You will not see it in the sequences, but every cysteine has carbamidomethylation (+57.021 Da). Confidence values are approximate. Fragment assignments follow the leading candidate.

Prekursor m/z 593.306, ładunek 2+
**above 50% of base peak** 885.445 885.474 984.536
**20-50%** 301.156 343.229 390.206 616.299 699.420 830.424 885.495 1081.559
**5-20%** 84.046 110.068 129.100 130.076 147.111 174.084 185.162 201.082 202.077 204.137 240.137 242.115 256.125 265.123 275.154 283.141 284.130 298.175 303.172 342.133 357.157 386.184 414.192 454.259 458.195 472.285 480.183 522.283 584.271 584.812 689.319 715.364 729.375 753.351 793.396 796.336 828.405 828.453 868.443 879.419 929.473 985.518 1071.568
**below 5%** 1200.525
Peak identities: 147.111 [y1], 343.229 [y3], 472.285 [y4], 828.453 [y7], 885.474 [y8], 984.536 [y9], 1071.568 [y10], 301.156 [b3], 454.259 [y4-H2O], 868.443 [y8-NH3], 283.141 [b3-H2O], 284.130 [b3-NH3], 174.084 [a2], 84.046 [imm(E-H2O)]
Proposed sequence: NSVGENIEPVK
Match confidence: 0.99
Elemental formula: C50H84N14O19 | Theoretical neutral mass: 1184.6037 Da | Backbone bonds with an ion: 7 of 10 | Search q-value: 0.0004 | Neutral mass: 1184.597 Da | Stretches of unproven order: E5-I7, P9-V10

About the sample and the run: The sample derives from Homo sapiens. Shotgun proteome profiling of a human induced pluripotent stem cell line using a long monolithic silica C18 column without prefractionation. Replicate injections were measured to build a protein database; no experimental comparison is designed. Experimental condition: material: induced pluripotent stem cells; strain: 32R1-P32. Protease for the digest: trypsin. Spectra were acquired on TripleTOF 5600.